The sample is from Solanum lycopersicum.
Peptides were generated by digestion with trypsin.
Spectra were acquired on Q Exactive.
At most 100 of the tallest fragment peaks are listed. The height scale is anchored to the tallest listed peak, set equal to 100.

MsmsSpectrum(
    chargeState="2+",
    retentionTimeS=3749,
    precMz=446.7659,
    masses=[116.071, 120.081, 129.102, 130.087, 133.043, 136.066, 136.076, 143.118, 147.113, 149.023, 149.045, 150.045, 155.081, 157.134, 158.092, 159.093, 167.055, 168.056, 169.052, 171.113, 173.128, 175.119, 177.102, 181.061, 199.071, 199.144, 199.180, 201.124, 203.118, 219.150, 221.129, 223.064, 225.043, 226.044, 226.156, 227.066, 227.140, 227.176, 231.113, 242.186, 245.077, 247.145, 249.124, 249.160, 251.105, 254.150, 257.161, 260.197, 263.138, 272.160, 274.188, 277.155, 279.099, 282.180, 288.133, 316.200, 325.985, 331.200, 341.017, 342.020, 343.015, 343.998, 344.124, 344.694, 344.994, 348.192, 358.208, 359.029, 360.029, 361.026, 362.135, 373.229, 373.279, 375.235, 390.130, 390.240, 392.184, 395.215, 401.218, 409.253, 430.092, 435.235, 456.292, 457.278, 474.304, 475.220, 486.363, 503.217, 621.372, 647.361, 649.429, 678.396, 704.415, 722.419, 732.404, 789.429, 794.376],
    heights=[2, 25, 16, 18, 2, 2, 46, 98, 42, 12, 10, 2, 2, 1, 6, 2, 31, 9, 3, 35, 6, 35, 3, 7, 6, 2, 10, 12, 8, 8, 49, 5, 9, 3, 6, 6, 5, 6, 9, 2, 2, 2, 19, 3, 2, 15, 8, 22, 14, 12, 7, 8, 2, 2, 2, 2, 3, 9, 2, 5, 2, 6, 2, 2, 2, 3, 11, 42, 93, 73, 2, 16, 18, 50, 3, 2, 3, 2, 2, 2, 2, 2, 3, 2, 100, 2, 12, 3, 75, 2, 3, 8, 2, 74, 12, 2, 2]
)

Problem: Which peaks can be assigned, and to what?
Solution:
| m/z | ion |
|---|---|
| 175.119 | y1 +R |
| 274.188 | y2 +V |
| 375.235 | y3 +T |
| 474.304 | y4 +V |
| 621.372 | y5 +F |
| 722.419 | y6 +T |
| 171.113 | b2 +GL |
| 272.160 | b3 +T |
| 158.092 | y1-NH3 |
| 257.161 | y2-NH3 |
| 358.208 | y3-NH3 |
| 456.292 | y4-H2O |
| 457.278 | y4-NH3 |
| 704.415 | y6-H2O |
| 409.253 | y7-H2O²⁺ |
| 254.150 | b3-H2O |
| 401.218 | b4-H2O |
| 143.118 | a2 |
| 173.128 | int(VT-CO) |
| 201.124 | int(VT) |
| 219.150 | int(FV-CO) |
| 221.129 | int(TF-CO) |
| 231.113 | int(TF-H2O) |
| 247.145 | int(FV) |
| 249.124 | int(TF) |
| 348.192 | int(TFV) |
| 120.081 | imm F |

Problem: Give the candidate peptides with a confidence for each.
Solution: GLTFVTVR
Confidence: very strong

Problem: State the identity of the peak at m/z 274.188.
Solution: Assignment for m/z 274.188: y2, i.e. the last 2 residues (VR), charge 1+.

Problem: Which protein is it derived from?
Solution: Carboxypeptidase (LOC101244564, A0A3Q7JEJ6), residues 441 to 448 (not unique: other genes encoding it, 1).